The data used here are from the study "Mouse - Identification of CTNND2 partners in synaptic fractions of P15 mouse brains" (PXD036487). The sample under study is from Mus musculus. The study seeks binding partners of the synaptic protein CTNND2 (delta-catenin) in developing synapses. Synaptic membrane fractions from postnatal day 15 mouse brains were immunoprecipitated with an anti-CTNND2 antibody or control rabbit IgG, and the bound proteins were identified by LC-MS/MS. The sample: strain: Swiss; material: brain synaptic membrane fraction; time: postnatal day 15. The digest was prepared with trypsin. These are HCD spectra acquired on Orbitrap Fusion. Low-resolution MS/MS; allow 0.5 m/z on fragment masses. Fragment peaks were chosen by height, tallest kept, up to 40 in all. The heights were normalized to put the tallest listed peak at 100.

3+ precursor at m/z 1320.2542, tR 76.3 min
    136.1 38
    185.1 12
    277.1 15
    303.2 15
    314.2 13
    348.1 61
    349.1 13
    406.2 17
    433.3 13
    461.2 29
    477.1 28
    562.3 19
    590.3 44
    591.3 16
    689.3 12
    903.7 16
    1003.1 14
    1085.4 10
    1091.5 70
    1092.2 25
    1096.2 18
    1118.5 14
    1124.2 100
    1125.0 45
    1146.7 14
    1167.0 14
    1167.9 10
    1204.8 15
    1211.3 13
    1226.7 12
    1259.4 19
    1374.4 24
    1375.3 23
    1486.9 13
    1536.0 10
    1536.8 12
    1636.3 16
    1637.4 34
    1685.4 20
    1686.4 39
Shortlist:
1) ALYLEPSDGVS[Phospho]PTQETGEAQSQDDERSALDVASEQR - 0.80
What each peak is: y31³⁺ 1124.2, y30³⁺ 1091.5, b3 348.1, y5 or b5 590.3, Y immonium 136.1, b4 461.2, y25²⁺ 1374.4, y31²⁺ or b31²⁺ 1685.4, a5 562.3, y20²⁺ 1096.2, b31-H3PO4²⁺ or y31-H3PO4²⁺ 1636.3, y16²⁺ 903.7, y2 303.2, y33³⁺ 1204.8, y18²⁺ 1003.1, y21²⁺ 1146.7, y32³⁺ 1167.0, a4 433.3, y22²⁺ 1211.3, y28-H3PO4²⁺ 1486.9, b2 185.1, y6 689.3, y28²⁺ 1536.0